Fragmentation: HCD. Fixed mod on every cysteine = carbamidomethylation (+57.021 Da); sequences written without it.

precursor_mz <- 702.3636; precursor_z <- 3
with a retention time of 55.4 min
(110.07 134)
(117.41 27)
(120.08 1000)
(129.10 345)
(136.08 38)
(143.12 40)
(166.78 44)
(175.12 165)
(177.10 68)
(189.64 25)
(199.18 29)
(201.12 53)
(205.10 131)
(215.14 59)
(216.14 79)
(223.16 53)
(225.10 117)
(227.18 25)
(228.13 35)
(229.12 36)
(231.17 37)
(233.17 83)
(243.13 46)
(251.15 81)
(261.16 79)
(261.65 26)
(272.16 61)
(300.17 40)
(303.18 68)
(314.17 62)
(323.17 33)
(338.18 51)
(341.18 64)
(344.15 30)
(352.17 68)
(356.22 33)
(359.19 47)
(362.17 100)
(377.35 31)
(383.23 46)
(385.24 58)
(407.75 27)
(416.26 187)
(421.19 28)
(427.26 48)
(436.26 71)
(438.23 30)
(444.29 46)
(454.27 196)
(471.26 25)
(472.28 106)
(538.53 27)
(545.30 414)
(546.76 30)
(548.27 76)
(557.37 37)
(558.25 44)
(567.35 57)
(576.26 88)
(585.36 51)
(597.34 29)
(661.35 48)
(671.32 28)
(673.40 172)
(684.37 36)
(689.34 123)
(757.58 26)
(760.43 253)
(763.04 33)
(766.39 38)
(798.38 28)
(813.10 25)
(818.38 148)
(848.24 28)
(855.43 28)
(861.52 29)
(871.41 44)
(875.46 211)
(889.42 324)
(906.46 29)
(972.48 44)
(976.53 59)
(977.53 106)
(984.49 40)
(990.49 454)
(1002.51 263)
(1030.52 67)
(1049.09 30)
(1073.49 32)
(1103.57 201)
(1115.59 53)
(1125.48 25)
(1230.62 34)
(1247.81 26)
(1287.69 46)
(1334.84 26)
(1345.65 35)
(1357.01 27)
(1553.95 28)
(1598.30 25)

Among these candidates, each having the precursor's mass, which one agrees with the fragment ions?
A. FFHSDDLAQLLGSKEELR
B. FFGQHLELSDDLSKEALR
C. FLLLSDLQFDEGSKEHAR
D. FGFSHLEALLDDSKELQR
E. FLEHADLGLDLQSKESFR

Answer: D

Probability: 99%
Ions assigned:
110.07 → H immonium
120.08 → F immonium
175.12 → y1
177.10 → a2
199.18 → int(LL-CO)
201.12 → int(LD-CO)
205.10 → b2
215.14 → int(LE-CO)
216.14 → int(SK)
223.16 → int(HL-CO)
225.10 → int(SH)
227.18 → int(LL)
229.12 → int(LD)
243.13 → int(LE)
251.15 → int(HL)
303.18 → y2
314.17 → int(LEA)
338.18 → int(SHL)
344.15 → int(LDD)
352.17 → b3
416.26 → y3
421.19 → b4-H2O
427.26 → int(LEAL)
438.23 → y7^2
545.30 → y4
548.27 → a5
558.25 → b5-H2O
576.26 → b5
661.35 → a6
673.40 → y5
689.34 → b6
760.43 → y6
818.38 → b7
871.41 → b8-H2O
875.46 → y7
889.42 → b8
972.48 → y8-H2O
984.49 → b9-H2O
990.49 → y8
1002.51 → b9
1103.57 → y9
1115.59 → b10
1230.62 → b11
1287.69 → y11
1345.65 → b12